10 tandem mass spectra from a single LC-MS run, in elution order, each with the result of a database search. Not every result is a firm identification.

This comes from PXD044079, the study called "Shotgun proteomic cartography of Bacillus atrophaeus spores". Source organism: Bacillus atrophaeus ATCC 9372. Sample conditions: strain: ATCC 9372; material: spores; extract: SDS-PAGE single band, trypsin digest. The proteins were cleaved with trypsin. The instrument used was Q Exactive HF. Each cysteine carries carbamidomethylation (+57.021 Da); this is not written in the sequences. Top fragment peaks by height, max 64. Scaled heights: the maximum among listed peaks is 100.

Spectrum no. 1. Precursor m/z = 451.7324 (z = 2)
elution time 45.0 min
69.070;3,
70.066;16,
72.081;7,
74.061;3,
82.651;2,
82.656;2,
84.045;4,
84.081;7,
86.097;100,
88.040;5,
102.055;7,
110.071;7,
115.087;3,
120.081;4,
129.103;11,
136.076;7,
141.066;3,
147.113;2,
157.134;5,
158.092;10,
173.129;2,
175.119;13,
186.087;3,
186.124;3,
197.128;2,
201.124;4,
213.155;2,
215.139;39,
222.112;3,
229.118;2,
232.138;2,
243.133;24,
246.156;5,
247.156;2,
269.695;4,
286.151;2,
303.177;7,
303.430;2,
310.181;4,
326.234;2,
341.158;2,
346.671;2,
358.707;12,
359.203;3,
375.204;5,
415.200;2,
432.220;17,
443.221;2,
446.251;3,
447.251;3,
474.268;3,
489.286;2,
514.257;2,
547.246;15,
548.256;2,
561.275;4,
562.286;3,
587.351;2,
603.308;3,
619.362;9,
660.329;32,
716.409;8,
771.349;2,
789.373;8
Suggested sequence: IELDEAGR
Estimated probability: 99%
Mass error: -0.3 ppm
Share of listed intensity explained: 61%
Order taken from the database: none
Identified fragments:
immonium E-18: 84.045
immonium L/I: 86.097
immonium D: 88.040
immonium E: 102.055
y1-17: 158.092
y1: 175.119
int(LD-28): 201.124
a2: 215.139
int(LD): 229.118
y2: 232.138
b2: 243.133
y3-17: 286.151
y3: 303.177
y4: 432.220
parent-17^2: 443.221
y5: 547.246
y6: 660.329
y7: 789.373

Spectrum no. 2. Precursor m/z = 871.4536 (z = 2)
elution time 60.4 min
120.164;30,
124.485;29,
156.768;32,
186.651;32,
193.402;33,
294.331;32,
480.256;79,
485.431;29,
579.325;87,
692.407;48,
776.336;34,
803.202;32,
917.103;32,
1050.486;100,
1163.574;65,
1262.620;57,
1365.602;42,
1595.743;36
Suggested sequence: IASHAVIGDSTDESVLK
Estimated probability: 60%
Identified fragments:
b5: 480.256
b6: 579.325
b7: 692.407
y10: 1050.486
y11: 1163.574

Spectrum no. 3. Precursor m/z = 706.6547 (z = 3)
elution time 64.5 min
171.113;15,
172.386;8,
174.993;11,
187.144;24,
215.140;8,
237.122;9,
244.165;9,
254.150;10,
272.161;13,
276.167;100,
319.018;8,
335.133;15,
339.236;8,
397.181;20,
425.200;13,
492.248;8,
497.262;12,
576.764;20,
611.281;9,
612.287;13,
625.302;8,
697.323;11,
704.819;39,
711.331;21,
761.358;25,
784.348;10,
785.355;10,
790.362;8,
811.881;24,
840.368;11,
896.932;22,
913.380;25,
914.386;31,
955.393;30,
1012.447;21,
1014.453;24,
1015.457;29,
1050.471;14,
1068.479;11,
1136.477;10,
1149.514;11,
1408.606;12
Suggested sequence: NGYETKDLEIDESAQYDK
Estimated probability: 90%
Mass error: -0.7 ppm
Share of listed intensity explained: 17%
Order taken from the database: N1-Y3, E4-E9, S13-Q15, Y16-K18
Identified fragments:
b3: 335.133
y3: 425.200
y6: 711.331
y7: 840.368
y8: 955.393
b9: 1050.471
y9: 1068.479
y12-17: 1408.606

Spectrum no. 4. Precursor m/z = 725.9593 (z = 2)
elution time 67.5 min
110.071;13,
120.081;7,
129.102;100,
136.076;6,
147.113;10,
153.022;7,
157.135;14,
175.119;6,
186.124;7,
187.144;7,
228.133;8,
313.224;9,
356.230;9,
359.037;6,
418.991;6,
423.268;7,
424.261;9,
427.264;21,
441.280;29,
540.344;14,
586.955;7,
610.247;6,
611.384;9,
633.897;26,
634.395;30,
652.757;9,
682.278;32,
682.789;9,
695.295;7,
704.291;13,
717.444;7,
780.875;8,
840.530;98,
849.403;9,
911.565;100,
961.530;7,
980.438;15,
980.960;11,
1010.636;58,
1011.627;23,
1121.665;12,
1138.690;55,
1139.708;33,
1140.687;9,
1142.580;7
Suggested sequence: AIKQVAPSLVVVAR
Estimated probability: 90%
Mass error: +0.6 ppm
Share of listed intensity explained: 58%
Order taken from the database: A1-I2, P7-A13
Identified fragments:
a2: 157.135
y1: 175.119
int(QV): 228.133
b3: 313.224
int(KQV): 356.230
b4-18: 423.268
b4-17: 424.261
y4-17: 427.264
b4: 441.280
b5: 540.344
b6: 611.384
y12^2: 633.897
y12^2+i: 634.395
parent-17^2: 717.444
y8: 840.530
y9: 911.565
y10: 1010.636
y11-17: 1121.665
y11: 1138.690

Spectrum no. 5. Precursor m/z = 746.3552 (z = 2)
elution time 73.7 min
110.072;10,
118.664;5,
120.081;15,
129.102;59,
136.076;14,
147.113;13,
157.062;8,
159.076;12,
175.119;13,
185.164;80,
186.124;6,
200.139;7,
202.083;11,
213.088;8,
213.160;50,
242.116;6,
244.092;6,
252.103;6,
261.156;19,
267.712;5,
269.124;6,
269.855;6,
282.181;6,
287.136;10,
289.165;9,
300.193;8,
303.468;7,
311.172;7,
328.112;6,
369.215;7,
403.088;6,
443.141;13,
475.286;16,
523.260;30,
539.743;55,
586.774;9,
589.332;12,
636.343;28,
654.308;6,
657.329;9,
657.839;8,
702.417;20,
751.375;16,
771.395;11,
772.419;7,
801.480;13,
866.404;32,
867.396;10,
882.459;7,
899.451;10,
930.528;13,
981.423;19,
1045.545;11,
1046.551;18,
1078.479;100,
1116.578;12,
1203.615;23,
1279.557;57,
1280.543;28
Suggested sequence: LVSNPDDDISFNR
Estimated probability: 99%
Mass error: -2.9 ppm
Share of listed intensity explained: 54%
Order taken from the database: L1-V2, S10-F11
Identified fragments:
immonium F: 120.081
y1: 175.119
a2: 185.164
int(SN): 202.083
int(PD): 213.088
b2: 213.160
b3-18: 282.181
y2: 289.165
b3: 300.193
int(PDD): 328.112
int(PDDD): 443.141
y4: 523.260
y9^2: 539.743
y5: 636.343
y6: 751.375
y7: 866.404
y8: 981.423
y9: 1078.479
y11: 1279.557
Apparently also in the isolation window: TGQSADEVLNTLNK, 2+, precursor 745.38. Ions: y1 147.113, b2 159.076, y2 261.156, b3 287.136, y4 475.286, y5 589.332, y6 702.417, y7 801.480, y8 930.528, y11 1203.615

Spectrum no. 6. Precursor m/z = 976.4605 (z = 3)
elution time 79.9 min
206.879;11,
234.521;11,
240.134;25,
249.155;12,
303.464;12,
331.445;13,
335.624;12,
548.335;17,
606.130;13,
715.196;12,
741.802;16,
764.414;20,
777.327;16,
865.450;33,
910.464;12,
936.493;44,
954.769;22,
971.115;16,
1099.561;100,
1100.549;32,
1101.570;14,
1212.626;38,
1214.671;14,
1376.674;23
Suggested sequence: EKQISCDFTEQDAYIYATSESSVKK
Estimated probability: 90%
Mass error: +1.9 ppm
Share of listed intensity explained: 51%
Order taken from the database: E1-Y14, S19-E20, S21-K25
Identified fragments:
b2-18: 240.134
y5: 548.335
y7: 764.414
y8: 865.450
y9: 936.493
y10: 1099.561
y11: 1212.626

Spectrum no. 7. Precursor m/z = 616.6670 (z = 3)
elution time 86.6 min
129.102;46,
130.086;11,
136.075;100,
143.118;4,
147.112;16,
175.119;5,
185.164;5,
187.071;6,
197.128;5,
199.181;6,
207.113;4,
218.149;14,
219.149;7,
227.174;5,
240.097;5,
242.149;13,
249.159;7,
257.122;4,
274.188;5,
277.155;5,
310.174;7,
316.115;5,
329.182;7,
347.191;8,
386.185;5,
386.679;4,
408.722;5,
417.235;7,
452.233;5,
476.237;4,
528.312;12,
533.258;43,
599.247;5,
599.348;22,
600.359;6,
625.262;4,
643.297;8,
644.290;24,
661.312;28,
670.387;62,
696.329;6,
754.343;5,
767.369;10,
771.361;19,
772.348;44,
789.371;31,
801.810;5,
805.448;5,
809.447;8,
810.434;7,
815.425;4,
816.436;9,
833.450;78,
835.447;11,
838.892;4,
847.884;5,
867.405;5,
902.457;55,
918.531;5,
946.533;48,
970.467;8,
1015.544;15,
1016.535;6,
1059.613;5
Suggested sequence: KASAGLAAYILQQGEEAK
Estimated probability: 99%
Mass error: +0.2 ppm
Share of listed intensity explained: 81%
Order taken from the database: K1-L6
Identified fragments:
y1-18: 129.102
y1-17: 130.086
immonium Y: 136.075
y1: 147.112
int(GE): 187.071
int(IL-28): 199.181
y2: 218.149
int(IL): 227.174
int(LQ): 242.149
int(YI-28): 249.159
int(QQ): 257.122
int(YI): 277.155
int(GEE): 316.115
y3-18: 329.182
y3: 347.191
y7-18^2: 386.185
y7-17^2: 386.679
y4: 476.237
b6: 528.312
y5: 533.258
b7: 599.348
y6-18: 643.297
y6-17: 644.290
y6: 661.312
b8: 670.387
y7-18: 771.361
y7-17: 772.348
y7: 789.371
b9: 833.450
y8: 902.457
b10: 946.533
y9: 1015.544
b11: 1059.613

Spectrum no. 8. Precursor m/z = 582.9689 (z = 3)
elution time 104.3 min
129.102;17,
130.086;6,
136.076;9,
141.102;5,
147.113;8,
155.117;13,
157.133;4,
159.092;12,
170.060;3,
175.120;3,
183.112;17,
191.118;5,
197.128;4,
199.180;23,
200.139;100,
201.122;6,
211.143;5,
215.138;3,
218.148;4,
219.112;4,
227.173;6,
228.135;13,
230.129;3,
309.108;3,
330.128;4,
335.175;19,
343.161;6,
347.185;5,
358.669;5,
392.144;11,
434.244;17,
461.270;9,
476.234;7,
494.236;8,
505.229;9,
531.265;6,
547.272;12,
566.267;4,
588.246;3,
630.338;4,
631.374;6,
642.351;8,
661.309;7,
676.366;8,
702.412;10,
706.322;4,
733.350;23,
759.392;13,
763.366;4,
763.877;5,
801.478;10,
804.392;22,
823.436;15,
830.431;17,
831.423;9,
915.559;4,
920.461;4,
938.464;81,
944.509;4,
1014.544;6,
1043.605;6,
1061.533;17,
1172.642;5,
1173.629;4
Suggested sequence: KTASIEEALAWAEEAK
Estimated probability: 99%
Mass error: +0.7 ppm
Share of listed intensity explained: 38%
Order taken from the database: K1-E6
Identified fragments:
y1-18: 129.102
y1-17: 130.086
y1: 147.113
immonium W: 159.092
y2-18: 200.139
y2-17: 201.122
y2: 218.148
int(EEA): 330.128
y6-17^2: 358.669
y4: 476.234
y5: 547.272
b6: 630.338
y6: 733.350
b7: 759.392
y7: 804.392
b8: 830.431
b10: 1014.544
Apparently also in the isolation window: LIAFQEEIVAAVGKEK, 3+, precursor 582.33. Ions: b2 227.173, y4 461.270, y6 631.374, y7 702.412, y8 801.478, b7 831.423, b8 944.509, y10 1043.605

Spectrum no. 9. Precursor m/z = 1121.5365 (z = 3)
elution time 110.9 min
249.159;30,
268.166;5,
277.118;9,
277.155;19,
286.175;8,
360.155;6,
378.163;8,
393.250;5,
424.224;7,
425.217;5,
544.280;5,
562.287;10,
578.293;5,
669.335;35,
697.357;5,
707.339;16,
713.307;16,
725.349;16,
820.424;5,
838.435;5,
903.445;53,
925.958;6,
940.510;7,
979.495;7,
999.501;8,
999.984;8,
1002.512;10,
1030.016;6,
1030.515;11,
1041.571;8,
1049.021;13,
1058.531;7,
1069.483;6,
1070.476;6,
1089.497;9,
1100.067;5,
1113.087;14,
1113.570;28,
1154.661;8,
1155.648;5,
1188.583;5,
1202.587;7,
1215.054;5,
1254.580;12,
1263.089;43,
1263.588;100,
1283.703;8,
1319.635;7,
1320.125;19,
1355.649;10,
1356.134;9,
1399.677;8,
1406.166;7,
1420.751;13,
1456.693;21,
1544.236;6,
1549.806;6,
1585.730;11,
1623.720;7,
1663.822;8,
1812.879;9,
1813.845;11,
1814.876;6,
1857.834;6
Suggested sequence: YIFETALPGSLENDQVEGPNGEVPHPFSYR
Estimated probability: 90%
Mass error: -0.4 ppm
Share of listed intensity explained: 61%
Order taken from the database: Y1-I2, E4-A6, P8-D14, Q15-V16, P19-N20, G21-E22, P24-H25, P26-F27, S28-R30
Identified fragments:
a2: 249.159
int(LPG): 268.166
int(FE): 277.118
b2: 277.155
int(TAL): 286.175
int(FET-18): 360.155
int(FET): 378.163
b3: 424.224
y3: 425.217
y5: 669.335
a6: 697.357
b6-18: 707.339
b6: 725.349
b7-18: 820.424
b7: 838.435
y7: 903.445
y8: 1002.512
y10: 1188.583
y23-17^2: 1254.580
y23^2: 1263.089
y23^2+i: 1263.588
y24^2: 1319.635
y24^2+i: 1320.125
y12: 1399.677
y13: 1456.693
y14: 1585.730
y16: 1812.879

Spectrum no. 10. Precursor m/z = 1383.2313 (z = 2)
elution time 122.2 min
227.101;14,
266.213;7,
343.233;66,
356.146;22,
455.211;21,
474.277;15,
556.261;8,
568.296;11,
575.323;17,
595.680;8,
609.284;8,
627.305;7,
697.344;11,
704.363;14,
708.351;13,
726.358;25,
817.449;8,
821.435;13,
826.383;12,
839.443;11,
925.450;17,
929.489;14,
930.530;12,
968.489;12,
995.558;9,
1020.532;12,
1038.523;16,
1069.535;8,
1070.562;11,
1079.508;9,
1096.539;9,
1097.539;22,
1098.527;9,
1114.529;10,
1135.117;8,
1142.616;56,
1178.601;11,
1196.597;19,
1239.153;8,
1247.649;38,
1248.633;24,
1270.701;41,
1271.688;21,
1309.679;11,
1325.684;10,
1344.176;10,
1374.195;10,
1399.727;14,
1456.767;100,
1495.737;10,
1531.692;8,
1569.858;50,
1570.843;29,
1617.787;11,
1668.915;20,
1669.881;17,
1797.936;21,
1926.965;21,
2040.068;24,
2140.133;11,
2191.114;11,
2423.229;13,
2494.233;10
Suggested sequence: GLTPEEVLEEVLGEKPDILETMPVK
Estimated probability: 99%
Mass error: +0.9 ppm
Share of listed intensity explained: 70%
Order taken from the database: G1-T3, P4-E6, P16-D17, P23-K25
Identified fragments:
int(PE): 227.101
y3: 343.233
int(PEE): 356.146
int(PEEV): 455.211
y4: 474.277
int(PEEVL): 568.296
y5: 575.323
b6-18: 609.284
b6: 627.305
y6: 704.363
b7-18: 708.351
b7: 726.358
y7: 817.449
b8-18: 821.435
b8: 839.443
y8: 930.530
b9: 968.489
y18^2: 1020.532
a10: 1069.535
b10-18: 1079.508
b10: 1097.539
y10: 1142.616
b11-18: 1178.601
b11: 1196.597
y22-17^2: 1239.153
y22^2: 1247.649
y11: 1270.701
b12: 1309.679
y12: 1399.727
y13: 1456.767
b14: 1495.737
y14: 1569.858
y15: 1668.915
y16: 1797.936
y18: 2040.068
b20: 2191.114
b22: 2423.229